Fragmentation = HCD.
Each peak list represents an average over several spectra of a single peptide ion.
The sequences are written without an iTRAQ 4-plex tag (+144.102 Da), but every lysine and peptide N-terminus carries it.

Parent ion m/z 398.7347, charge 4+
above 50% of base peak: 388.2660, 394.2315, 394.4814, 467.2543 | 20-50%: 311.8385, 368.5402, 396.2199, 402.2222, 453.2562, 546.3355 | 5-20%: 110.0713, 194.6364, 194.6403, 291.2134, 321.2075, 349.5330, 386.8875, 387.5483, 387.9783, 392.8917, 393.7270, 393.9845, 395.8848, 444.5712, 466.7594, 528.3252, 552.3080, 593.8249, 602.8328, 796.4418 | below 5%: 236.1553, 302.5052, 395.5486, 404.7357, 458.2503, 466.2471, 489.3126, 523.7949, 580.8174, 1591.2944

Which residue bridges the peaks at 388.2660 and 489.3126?
Difference 101.0466, in line with threonine (T) (residue mass 101.0477).

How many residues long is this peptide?
Residues: 10.

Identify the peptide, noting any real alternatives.
- SKYEHLGTPK, probability 0.99

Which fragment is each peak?
Imm-H: 110.07
y2^2: 194.64
y3-H2O^2: 236.16
y1: 291.21
b5^3: 311.84
y5-H2O^2: 321.21
b6^3: 349.53
b7^3: 368.54
y2: 388.27
precursor-H2O^4: 394.23
precursor-NH3^4: 394.48
b8^3: 402.22
b5-H2O^2: 458.25
b5^2: 467.25
y3: 489.31
b6^2: 523.79
y4-H2O: 528.33
y4: 546.34
b7^2: 552.31
b8-H2O^2: 593.82
b8^2: 602.83
b4: 796.44